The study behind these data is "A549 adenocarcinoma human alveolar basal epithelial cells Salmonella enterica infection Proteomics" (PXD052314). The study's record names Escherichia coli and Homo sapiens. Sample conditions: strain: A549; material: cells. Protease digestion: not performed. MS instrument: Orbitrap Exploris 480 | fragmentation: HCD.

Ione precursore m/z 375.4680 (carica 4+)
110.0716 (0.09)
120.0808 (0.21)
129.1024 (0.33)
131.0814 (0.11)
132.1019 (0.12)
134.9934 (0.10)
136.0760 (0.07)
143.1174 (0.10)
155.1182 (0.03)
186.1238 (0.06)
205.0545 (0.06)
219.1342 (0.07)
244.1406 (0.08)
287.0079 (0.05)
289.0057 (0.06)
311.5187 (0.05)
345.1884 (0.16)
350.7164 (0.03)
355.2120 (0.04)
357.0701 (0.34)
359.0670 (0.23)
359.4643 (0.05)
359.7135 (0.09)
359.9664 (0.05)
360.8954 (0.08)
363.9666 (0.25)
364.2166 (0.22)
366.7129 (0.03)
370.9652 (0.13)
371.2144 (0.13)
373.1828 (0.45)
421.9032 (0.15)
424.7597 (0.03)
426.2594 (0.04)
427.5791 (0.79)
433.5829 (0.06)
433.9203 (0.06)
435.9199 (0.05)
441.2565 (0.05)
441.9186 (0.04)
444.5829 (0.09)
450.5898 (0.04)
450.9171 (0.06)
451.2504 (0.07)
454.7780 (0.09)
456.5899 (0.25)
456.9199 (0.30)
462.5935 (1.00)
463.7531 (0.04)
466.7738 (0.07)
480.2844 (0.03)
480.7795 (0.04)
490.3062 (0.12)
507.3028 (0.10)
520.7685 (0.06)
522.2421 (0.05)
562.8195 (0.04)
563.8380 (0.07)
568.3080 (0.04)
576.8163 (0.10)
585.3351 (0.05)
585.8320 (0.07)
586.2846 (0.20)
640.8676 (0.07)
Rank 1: RSEFKRKYGKSL
Conf.: 0.99
Elemental formula: C67H111N21O18
Calculated mass: 1497.8416 Da
Share of listed intensity explained: 41%
Neutral mass: 1497.843 Da
Annotated peaks:
110.0716 (0.09) = none
120.0808 (0.21) = immonium F
129.1024 (0.33) = none
131.0814 (0.11) = none
132.1019 (0.12) = y1
134.9934 (0.10) = none
136.0760 (0.07) = immonium Y
143.1174 (0.10) = none
155.1182 (0.03) = none
186.1238 (0.06) = none
205.0545 (0.06) = none
219.1342 (0.07) = y2
244.1406 (0.08) = b2
287.0079 (0.05) = none
289.0057 (0.06) = none
311.5187 (0.05) = b7^3
345.1884 (0.16) = a3
350.7164 (0.03) = none
355.2120 (0.04) = none
357.0701 (0.34) = none
359.0670 (0.23) = none
359.4643 (0.05) = none
359.7135 (0.09) = none
359.9664 (0.05) = none
360.8954 (0.08) = none
363.9666 (0.25) = none
364.2166 (0.22) = none
366.7129 (0.03) = none
370.9652 (0.13) = precursor-H2O^4
371.2144 (0.13) = precursor-NH3^4
373.1828 (0.45) = b3
421.9032 (0.15) = none
424.7597 (0.03) = none
426.2594 (0.04) = y7^2
427.5791 (0.79) = b10^3
433.5829 (0.06) = none
433.9203 (0.06) = none
435.9199 (0.05) = none
441.2565 (0.05) = none
441.9186 (0.04) = none
444.5829 (0.09) = none
450.5898 (0.04) = none
450.9171 (0.06) = none
451.2504 (0.07) = none
454.7780 (0.09) = none
456.5899 (0.25) = b11^3
456.9199 (0.30) = b11^3 13C
462.5935 (1.00) = none
463.7531 (0.04) = none
466.7738 (0.07) = b7^2
480.2844 (0.03) = none
480.7795 (0.04) = none
490.3062 (0.12) = y8^2
507.3028 (0.10) = none
520.7685 (0.06) = none
522.2421 (0.05) = none
562.8195 (0.04) = none
563.8380 (0.07) = y9^2
568.3080 (0.04) = b9-NH3^2
576.8163 (0.10) = b9^2
585.3351 (0.05) = none
585.8320 (0.07) = none
586.2846 (0.20) = none
640.8676 (0.07) = b10^2